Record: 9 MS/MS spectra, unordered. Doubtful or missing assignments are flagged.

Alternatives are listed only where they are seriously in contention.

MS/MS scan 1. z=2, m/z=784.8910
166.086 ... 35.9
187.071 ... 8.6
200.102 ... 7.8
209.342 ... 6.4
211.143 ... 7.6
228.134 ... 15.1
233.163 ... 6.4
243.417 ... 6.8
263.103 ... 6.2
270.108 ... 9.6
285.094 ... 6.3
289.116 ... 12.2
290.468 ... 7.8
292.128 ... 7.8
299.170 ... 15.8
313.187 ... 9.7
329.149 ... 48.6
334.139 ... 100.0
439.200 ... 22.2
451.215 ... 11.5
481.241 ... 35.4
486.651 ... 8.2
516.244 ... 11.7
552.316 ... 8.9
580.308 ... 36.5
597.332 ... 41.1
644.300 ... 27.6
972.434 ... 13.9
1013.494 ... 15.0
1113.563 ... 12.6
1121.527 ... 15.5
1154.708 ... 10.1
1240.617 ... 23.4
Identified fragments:
* 166.086 = y1
* 329.149 = y2
* 972.434 = y8
* 200.102 = b2
* 313.187 = b3
* 597.332 = b6
* 1013.494 = b10
* 1240.617 = b12
* 481.241 = b5-NH3
* 580.308 = b6-NH3
* 228.134 = int QV
* 270.108 = int PDG
* 292.128 = int QY
* 299.170 = int LGQ
* 516.244 = int PDGFV
* 644.300 = int PDGFVQ
Peptide candidates:
1. QALGQVPDGFVQYF, probability 90%
Bond coverage: 6 of 13
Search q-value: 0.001
Measured neutral mass: 1567.767 Da

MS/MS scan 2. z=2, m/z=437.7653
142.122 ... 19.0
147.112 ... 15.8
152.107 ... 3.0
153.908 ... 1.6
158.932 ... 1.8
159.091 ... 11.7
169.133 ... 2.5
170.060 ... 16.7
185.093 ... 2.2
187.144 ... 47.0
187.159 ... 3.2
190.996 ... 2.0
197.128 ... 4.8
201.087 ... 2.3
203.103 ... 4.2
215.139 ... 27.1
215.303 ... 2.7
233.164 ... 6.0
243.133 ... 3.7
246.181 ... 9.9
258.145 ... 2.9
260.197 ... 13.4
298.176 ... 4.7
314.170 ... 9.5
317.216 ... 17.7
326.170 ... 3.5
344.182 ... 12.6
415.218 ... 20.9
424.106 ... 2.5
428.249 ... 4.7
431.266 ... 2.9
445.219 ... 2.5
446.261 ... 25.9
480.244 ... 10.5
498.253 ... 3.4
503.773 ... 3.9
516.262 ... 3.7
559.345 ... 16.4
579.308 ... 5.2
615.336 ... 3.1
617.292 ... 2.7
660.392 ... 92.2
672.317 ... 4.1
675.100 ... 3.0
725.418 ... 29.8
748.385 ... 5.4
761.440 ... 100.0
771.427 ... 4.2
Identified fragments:
* 147.112 = y1
* 246.181 = y2
* 317.216 = y3
* 446.261 = y4
* 559.345 = y5
* 660.392 = y6
* 761.440 = y7
* 215.139 = b2
* 428.249 = y4-H2O
* 197.128 = b2-H2O
* 298.176 = b3-H2O
* 187.144 = a2
* 185.093 = int TT-H2O
* 201.087 = int EA
* 203.103 = int TT
* 243.133 = int IE
* 314.170 = int IEA
* 326.170 = int TIE-H2O
* 344.182 = int TIE
* 415.218 = int TIEA
Peptide candidates:
1. ITTIEAVK, probability 99%
Bond coverage: 7 of 7
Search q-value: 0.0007
Measured neutral mass: 873.516 Da

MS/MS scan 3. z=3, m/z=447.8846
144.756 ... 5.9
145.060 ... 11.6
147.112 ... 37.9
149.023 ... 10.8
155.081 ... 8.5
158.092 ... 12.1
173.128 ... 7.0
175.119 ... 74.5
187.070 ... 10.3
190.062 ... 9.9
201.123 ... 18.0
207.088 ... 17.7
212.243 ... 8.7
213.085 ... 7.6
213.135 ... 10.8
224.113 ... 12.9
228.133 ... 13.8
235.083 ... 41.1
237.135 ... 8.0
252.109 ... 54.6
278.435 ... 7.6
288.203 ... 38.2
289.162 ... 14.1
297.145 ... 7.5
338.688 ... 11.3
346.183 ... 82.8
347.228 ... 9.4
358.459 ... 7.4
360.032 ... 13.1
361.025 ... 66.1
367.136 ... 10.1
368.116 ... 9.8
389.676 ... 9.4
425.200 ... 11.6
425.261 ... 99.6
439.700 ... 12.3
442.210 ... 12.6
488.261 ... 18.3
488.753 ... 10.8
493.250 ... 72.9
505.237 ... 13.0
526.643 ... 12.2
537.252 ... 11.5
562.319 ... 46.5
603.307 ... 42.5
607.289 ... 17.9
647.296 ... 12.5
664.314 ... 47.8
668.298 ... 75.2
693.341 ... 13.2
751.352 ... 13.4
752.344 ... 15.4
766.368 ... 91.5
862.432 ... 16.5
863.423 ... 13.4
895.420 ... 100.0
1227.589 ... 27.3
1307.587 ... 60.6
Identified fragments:
* 175.119 = y1
* 288.203 = y2
* 425.261 = y3
* 213.135 = y3++
* 562.319 = y4
* 338.688 = y5++
* 862.432 = y7
* 488.261 = y8++
* 1227.589 = y10
* 252.109 = b2
* 367.136 = b3
* 537.252 = b5
* 158.092 = y1-NH3
* 235.083 = b2-NH3
* 224.113 = a2
* 442.210 = prec-NH3+++
Peptide candidates:
1. NHDLGENHHLR, probability 99%
Bond coverage: 10 of 10
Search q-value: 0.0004
Measured neutral mass: 1340.632 Da

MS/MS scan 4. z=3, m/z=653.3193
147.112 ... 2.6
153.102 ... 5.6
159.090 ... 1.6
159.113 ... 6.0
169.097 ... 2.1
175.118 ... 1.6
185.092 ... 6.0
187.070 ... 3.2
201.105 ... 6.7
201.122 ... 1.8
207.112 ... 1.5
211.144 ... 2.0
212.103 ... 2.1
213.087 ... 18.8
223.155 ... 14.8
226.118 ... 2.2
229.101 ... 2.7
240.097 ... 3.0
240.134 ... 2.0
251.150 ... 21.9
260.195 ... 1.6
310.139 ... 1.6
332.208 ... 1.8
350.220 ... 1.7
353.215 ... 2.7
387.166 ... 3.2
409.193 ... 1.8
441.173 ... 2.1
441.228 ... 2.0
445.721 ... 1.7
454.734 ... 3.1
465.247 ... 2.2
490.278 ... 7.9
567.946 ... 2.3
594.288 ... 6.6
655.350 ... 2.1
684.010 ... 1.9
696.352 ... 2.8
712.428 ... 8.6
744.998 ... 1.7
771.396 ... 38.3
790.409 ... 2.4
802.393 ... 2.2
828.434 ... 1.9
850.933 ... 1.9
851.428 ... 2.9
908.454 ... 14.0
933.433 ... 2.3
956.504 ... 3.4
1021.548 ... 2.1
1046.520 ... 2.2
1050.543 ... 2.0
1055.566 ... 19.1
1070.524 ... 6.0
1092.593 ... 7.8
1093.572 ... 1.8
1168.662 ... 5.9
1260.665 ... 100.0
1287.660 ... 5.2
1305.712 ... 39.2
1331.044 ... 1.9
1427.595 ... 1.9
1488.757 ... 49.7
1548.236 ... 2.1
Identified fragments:
* 175.118 = y1
* 771.396 = y7
* 908.454 = y8
* 454.734 = y8++
* 1021.548 = y9
* 1092.593 = y10
* 1260.665 = y12
* 696.352 = y13++
* 1488.757 = y14
* 802.393 = y15++
* 850.933 = y16++
* 187.070 = b2
* 594.288 = b12++
* 445.721 = y8-H2O++
* 240.097 = b3-H2O
* 169.097 = int AP
* 185.092 = int PD-CO
* 201.105 = int PM-CO
* 213.087 = int PD
* 223.155 = int LH-CO
* 226.118 = int GAP
* 229.101 = int PM
* 240.134 = int PAA
* 251.150 = int LH
* 310.139 = int PDP
* 353.215 = int PAAL
* 490.278 = int PAALH
* 851.428 = y16++ isotope
Peptide candidates:
1. EGAPDPMPAALHPEEVAAR, probability 99%
Bond coverage: 11 of 18
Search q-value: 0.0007
Measured neutral mass: 1956.936 Da

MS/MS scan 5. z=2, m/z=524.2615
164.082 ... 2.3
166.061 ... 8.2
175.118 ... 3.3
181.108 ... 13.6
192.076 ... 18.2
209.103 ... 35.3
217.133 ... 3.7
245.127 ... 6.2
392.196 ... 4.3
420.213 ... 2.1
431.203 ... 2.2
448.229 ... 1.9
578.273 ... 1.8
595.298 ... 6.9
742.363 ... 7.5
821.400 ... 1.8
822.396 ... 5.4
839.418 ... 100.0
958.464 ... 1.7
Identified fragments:
* 175.118 = y1
* 448.229 = y3
* 595.298 = y4
* 742.363 = y5
* 839.418 = y6
* 420.213 = y6++
* 209.103 = b2
* 245.127 = y2-NH3
* 431.203 = y3-NH3
* 578.273 = y4-NH3
* 821.400 = y6-H2O
* 822.396 = y6-NH3
* 958.464 = y7-H2O
* 181.108 = a2
* 392.196 = int PFF
Peptide candidates:
1. AHPFFWSR, probability 99%
Bond coverage: 5 of 7
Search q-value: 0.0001
Measured neutral mass: 1046.508 Da

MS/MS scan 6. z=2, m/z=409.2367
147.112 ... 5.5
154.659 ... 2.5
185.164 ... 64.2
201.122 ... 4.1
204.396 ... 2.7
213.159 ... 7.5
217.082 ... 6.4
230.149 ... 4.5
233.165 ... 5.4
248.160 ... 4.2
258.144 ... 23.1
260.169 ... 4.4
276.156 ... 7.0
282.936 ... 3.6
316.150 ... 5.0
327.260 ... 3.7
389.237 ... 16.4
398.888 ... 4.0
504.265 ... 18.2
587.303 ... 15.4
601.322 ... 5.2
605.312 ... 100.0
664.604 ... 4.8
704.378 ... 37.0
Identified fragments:
* 147.112 = y1
* 276.156 = y2
* 389.237 = y3
* 605.312 = y5
* 704.378 = y6
* 213.159 = b2
* 258.144 = y2-H2O
* 587.303 = y5-H2O
* 185.164 = a2
* 217.082 = int DT
* 316.150 = int VDT
Peptide candidates:
1. LVDTIEK, probability 75%
2. LSLDLEK, probability 5%
Measured neutral mass: 816.459 Da

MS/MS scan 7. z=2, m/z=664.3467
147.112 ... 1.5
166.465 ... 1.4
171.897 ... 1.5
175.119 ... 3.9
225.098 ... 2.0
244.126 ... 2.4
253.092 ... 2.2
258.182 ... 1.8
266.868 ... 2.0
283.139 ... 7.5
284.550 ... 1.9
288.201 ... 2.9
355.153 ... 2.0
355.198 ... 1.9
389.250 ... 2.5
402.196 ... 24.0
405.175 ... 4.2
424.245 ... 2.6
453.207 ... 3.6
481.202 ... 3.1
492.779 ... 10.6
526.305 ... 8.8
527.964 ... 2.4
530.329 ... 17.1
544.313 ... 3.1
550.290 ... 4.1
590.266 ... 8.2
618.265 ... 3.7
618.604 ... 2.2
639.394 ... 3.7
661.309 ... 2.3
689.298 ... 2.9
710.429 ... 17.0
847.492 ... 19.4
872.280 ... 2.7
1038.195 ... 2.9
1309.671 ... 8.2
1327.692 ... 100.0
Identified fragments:
* 175.119 = y1
* 389.250 = y3
* 526.305 = y4
* 639.394 = y5
* 710.429 = y6
* 847.492 = y7
* 424.245 = y7++
* 492.779 = y8++
* 550.290 = y9++
* 481.202 = b4
* 618.265 = b5
* 689.298 = b6
* 453.207 = a4
* 590.266 = a5
* 1327.692 = prec
Peptide candidates:
1. LDDHHALHLTR, probability 99%
Bond coverage: 8 of 10
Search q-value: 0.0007
Measured neutral mass: 1326.679 Da

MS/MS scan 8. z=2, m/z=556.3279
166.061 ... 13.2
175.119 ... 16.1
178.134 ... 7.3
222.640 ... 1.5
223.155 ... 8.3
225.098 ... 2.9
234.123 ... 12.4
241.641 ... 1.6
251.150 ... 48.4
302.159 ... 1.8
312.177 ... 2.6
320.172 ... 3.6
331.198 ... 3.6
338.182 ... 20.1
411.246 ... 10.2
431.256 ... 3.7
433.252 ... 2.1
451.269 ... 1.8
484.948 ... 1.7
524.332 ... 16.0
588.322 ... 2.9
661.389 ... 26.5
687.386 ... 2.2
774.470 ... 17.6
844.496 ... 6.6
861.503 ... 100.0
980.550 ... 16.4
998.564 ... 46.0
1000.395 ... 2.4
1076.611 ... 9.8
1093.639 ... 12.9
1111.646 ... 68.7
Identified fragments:
* 175.119 = y1
* 312.177 = y2
* 411.246 = y3
* 524.332 = y4
* 661.389 = y5
* 331.198 = y5++
* 774.470 = y6
* 861.503 = y7
* 431.256 = y7++
* 998.564 = y8
* 251.150 = b2
* 338.182 = b3
* 451.269 = b4
* 588.322 = b5
* 980.550 = y8-H2O
* 320.172 = b3-H2O
* 433.252 = b4-H2O
* 223.155 = a2
* 1111.646 = prec
* 225.098 = int HS
Peptide candidates:
1. LHSLHIVHR, probability 99%
Bond coverage: 8 of 8
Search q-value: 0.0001
Measured neutral mass: 1110.641 Da

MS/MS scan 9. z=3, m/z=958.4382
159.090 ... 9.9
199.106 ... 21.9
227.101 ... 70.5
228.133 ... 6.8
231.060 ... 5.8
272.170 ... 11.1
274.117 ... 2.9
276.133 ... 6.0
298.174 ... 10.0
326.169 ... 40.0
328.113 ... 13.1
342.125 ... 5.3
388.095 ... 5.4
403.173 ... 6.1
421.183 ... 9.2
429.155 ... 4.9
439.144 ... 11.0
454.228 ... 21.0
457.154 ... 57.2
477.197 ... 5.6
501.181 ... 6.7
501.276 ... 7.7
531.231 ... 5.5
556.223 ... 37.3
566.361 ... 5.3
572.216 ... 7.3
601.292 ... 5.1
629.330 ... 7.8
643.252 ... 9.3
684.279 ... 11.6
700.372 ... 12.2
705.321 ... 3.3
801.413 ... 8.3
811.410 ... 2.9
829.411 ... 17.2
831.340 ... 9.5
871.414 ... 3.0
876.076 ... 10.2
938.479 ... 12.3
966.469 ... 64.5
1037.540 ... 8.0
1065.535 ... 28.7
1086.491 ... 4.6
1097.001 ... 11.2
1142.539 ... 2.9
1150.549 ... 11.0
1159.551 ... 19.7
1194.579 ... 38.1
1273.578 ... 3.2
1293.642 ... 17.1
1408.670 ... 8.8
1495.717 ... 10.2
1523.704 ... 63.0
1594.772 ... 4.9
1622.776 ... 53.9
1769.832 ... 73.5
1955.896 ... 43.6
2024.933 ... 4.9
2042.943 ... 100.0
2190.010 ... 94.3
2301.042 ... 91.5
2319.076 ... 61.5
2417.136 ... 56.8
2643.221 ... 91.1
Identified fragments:
* 272.170 = y2
* 501.276 = y4
* 629.330 = y5
* 700.372 = y6
* 829.411 = y7
* 966.469 = y8
* 1065.535 = y9
* 1194.579 = y10
* 1293.642 = y11
* 1408.670 = y12
* 1523.704 = y13
* 1622.776 = y14
* 1769.832 = y15
* 1955.896 = y16
* 2042.943 = y17
* 2190.010 = y18
* 1159.551 = y19++
* 2417.136 = y20
* 1273.578 = y21++
* 2643.221 = y22
* 231.060 = b2
* 328.113 = b3
* 457.154 = b4
* 556.223 = b5
* 684.279 = b6
* 831.340 = b7
* 811.410 = y7-H2O
* 2024.933 = y17-H2O
* 1086.491 = y18-H2O++
* 2301.042 = y19-NH3
* 1150.549 = y19-H2O++
* 439.144 = b4-H2O
* 199.106 = int PE-CO
* 227.101 = int PE
* 228.133 = int VQ
* 274.117 = int SW
* 276.133 = int QF
* 326.169 = int PEV
* 342.125 = int DPE
* 403.173 = int FSW-H2O
* 421.183 = int FSW
* 454.228 = int PEVQ
* 477.197 = int FVDD
* 601.292 = int PEVQF
* 159.090 = immonium W
Peptide candidates:
1. DDPEVQFSWFVDDVEVHT[+27.9949]AQTQPR, probability 90%
Bond coverage: 20 of 23
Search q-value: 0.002
Measured neutral mass: 2872.293 Da

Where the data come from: The sample is from Homo sapiens. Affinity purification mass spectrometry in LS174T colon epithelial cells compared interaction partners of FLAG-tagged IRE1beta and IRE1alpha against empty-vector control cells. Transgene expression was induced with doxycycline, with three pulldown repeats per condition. Digest: trypsin. Instrument of acquisition: Q Exactive. These are deconvoluted peaks, so an ion of higher charge, the precursor included, can appear at its 1+ m/z.